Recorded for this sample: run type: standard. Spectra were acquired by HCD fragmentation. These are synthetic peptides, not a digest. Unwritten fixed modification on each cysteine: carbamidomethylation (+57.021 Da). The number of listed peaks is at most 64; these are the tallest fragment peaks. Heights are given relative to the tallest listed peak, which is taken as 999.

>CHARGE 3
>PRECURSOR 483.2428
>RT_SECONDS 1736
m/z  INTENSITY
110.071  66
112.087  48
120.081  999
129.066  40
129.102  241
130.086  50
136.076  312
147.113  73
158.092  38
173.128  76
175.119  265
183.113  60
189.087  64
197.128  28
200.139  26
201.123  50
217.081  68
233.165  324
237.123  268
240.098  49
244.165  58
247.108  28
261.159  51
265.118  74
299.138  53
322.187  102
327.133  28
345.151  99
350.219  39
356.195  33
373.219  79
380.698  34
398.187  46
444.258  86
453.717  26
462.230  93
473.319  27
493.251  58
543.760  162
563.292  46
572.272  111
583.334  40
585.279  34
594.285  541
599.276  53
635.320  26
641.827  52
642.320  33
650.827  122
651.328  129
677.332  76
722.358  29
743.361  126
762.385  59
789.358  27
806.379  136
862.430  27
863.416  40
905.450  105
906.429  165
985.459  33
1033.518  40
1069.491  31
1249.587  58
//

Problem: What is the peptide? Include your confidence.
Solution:
* FLTYYCRAPTR (confidence 0.99)

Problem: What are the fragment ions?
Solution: imm R-17 (112.087), imm F (120.081), imm Y (136.076), y1-17 (158.092), y1 (175.119), a2 (233.165), TY-28 internal (237.123), TY-18 internal (247.108), b2 (261.159), TY internal (265.118), YY-28 internal (299.138), YY internal (327.133), y3-17 (356.195), y3 (373.219), y6(2+) (380.698), y4 (444.258), y7-17(2+) (453.717), y7(2+) (462.230), y8(2+) (543.760), y5-17 (583.334), y9-18(2+) (585.279), y9(2+) (594.285), y10-18(2+) (641.827), y10(2+) (650.827), y10(2+)+i (651.328), y6-17 (743.361), y7-17 (906.429), y8-17 (1069.491)

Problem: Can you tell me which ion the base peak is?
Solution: m/z: 120.081 | Ion: imm F | Description: the immonium ion of phenylalanine